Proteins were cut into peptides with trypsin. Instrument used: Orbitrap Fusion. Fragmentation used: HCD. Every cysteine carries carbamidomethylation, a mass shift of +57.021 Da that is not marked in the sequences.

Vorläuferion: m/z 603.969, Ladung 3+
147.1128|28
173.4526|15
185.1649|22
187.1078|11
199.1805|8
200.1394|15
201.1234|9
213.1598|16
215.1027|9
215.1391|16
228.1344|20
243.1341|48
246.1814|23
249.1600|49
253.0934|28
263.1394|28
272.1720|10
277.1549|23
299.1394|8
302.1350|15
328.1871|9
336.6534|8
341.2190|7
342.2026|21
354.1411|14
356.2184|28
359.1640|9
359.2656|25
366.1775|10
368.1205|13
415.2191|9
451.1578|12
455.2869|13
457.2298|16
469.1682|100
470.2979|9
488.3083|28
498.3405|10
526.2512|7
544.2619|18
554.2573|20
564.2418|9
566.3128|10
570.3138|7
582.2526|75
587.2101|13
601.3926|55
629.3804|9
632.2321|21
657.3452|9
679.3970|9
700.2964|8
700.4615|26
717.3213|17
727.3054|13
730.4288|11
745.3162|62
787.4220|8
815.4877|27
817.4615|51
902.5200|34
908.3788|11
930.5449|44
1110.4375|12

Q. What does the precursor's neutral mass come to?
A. 1808.885 Da. Working: subtract the proton mass 1.00728 from the m/z, then multiply by 3.

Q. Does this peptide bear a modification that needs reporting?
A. Nope.

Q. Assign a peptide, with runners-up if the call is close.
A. TDHDIYYSDVLELVK
Match confidence: high, 99%

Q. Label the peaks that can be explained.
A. 147.1128 (y1) | 246.1814 (y2) | 359.2656 (y3) | 488.3083 (y4) | 601.3926 (y5) | 700.4615 (y6) | 815.4877 (y7) | 902.5200 (y8) | 354.1411 (b3) | 469.1682 (b4) | 582.2526 (b5) | 745.3162 (b6) | 908.3788 (b7) | 1110.4375 (b9) | 470.2979 (y4-H2O) | 451.1578 (b4-H2O) | 564.2418 (b5-H2O) | 727.3054 (b6-H2O) | 717.3213 (b12-H2O²⁺) | 554.2573 (a5) | 185.1649 (int(VL-CO)) | 187.1078 (int(DV-CO)) | 213.1598 (int(VL)) | 215.1027 (int(DV)) | 215.1391 (int(LE-CO)) | 243.1341 (int(LE)) | 249.1600 (int(IY-CO)) | 253.0934 (int(DH)) | 277.1549 (int(IY)) | 302.1350 (int(SDV)) | 328.1871 (int(DVL)) | 342.2026 (int(VLE)) | 356.2184 (int(LEL)) | 366.1775 (int(HDI)) | 368.1205 (int(DHD)) | 415.2191 (int(SDVL)) | 455.2869 (int(VLEL)) | 457.2298 (int(DVLE))

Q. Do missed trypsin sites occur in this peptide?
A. None were missed.